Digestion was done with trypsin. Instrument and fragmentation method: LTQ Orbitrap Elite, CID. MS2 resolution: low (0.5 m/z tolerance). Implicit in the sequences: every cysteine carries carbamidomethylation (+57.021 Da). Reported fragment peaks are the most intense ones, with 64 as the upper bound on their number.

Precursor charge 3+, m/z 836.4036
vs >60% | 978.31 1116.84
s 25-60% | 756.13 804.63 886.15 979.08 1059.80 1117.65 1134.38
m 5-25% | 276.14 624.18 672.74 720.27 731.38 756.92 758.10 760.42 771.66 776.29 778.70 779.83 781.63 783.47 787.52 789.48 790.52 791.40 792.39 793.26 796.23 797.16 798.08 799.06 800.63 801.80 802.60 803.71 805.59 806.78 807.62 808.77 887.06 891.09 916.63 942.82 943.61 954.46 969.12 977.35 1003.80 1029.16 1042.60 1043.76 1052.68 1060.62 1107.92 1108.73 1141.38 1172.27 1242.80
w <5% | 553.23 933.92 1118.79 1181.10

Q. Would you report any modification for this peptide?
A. None to report.

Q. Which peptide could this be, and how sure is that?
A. FQNYALYPHMTVFDNMAFGLK
Confidence in the match: 99%

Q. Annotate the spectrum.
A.
ion	m/z
b2	276.14
b4	553.23
b5	624.18
b6-NH3	720.27
y13++	756.13
b13-H2O++	798.08
y14++	804.63
y15++	886.15
y16++	942.82
y17++	978.31
y9	1042.60
y9 iso1	1043.76
y18++	1059.80
y19++	1116.84
b9	1134.38
y11	1242.80

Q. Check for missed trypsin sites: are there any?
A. No site was missed.

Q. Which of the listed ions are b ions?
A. b2, b4, b5 and b9.

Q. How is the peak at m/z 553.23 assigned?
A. m/z: 553.23 | Ion: b4 | Description: the first 4 residues (FQNY), charge 1+

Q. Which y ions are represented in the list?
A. y9, y11, y13, y14, y15, y16, y17, y18 and y19.